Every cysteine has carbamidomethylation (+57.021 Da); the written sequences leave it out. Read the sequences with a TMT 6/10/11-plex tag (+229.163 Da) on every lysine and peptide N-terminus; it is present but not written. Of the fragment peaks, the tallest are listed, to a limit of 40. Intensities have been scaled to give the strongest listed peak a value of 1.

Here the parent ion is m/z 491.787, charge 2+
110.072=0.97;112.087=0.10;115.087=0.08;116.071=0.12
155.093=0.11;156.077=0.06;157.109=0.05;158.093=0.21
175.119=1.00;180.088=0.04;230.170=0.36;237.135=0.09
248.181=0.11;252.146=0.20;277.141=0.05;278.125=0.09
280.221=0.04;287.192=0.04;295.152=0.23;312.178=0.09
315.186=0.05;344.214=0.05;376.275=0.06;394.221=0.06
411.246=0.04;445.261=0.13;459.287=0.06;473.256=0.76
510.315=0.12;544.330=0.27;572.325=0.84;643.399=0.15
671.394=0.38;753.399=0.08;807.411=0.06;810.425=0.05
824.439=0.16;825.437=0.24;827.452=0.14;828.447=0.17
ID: GGEVVHR (confident, 99%)
Molecular formula: C39[13C]4H72N13[15N]O12
Calculated mass: 981.5559 Da
Bond coverage: 6 of 6
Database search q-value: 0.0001
Precursor neutral mass: 981.559 Da
Order taken from the database: none
Explained peaks:
175.119 → y1
312.178 → y2
411.246 → y3
510.315 → y4
287.192 → b1
344.214 → b2
473.256 → b3
572.325 → b4
671.394 → b5
157.109 → y1-H2O
158.093 → y1-NH3
295.152 → y2-NH3
394.221 → y3-NH3
445.261 → a3
544.330 → a4
643.399 → a5
237.135 → int VH
110.072 → immonium H
112.087 → immonium R-NH3
230.170 → intact tag

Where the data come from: The sample analysed here came from Mus musculus. The sample: material: skeletal muscle. The proteins were cleaved with trypsin. Instrument of acquisition: Q Exactive HF.